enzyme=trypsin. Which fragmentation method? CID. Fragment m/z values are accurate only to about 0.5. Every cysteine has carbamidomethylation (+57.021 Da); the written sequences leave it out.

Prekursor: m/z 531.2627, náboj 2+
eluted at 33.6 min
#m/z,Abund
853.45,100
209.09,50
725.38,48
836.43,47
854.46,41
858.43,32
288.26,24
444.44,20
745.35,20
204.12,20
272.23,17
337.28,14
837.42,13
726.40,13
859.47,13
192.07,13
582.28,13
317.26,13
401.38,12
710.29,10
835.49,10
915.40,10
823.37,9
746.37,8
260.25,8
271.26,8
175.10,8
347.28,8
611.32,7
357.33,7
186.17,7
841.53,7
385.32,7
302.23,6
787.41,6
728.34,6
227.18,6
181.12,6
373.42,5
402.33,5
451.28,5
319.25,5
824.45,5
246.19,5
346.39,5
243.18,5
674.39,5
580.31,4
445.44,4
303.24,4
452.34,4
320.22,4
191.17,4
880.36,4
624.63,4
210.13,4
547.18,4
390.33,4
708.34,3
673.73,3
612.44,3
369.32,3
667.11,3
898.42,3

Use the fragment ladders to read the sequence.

Precursor at m/z 531.2627 and 2+, hence neutral mass 1060.511 Da.

The y-ion series, read from the C-terminus, with a start of 19.018 (water plus a proton):
y2 204.12: +185.10 = a gap that fits A + N, or G + K/Q (order open)
y3 317.26: +113.14 = L/I
y5 611.32: +294.06 = a gap that fits F + F, or F + M(+15.99), or M + Y, or M(+15.99) + M(+15.99) (order open)
y6 725.38: +114.06 = N
y7 853.45: +128.07 = K/Q
End of the y ladder to MH+: 208.07 = a gap that fits A + H (order open)

From a start of one proton (1.007), the b ions read from the N-terminal end:
b2 209.09: +208.08 = a gap that fits A + H (order open)
b3 337.28: +128.19 = K/Q
b4 451.28: +114.00 = N
b5 582.28: +131.00 = M
b6 745.35: +163.07 = Y
b7 858.43: +113.08 = L/I
b8 915.40: +56.97 = G
End of the b ladder to MH+ - H2O: 128.11 = K/Q

The steps fix <gap 208.08>(K/Q)NMYLG(K/Q), where a mass stands for residues that they leave open. L = Leu or Ile.

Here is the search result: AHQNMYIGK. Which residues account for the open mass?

AH accounts for the 208.08 gap (calc. 208.096).
Total: 1060.512 Da calculated, 1060.511 Da from the precursor.

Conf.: 0.99
Annotated peaks: 853.45 y7, 209.09 b2, 725.38 y6, 836.43 y7-NH3, 854.46 y7 13C, 858.43 b7, 745.35 b6, 204.12 y2, 337.28 b3, 837.42 y7-NH3 13C, 726.40 y6 13C, 859.47 b7 13C, 192.07 b2-NH3, 582.28 b5, 317.26 y3, 835.49 y7-H2O, 915.40 b8, 746.37 b6 13C, 611.32 y5, 186.17 y2-H2O, 728.34 b6-NH3, 181.12 a2, 451.28 b4, 319.25 b3-H2O, 191.17 b2-H2O, 708.34 y6-NH3, 612.44 y5 13C, 898.42 b8-NH3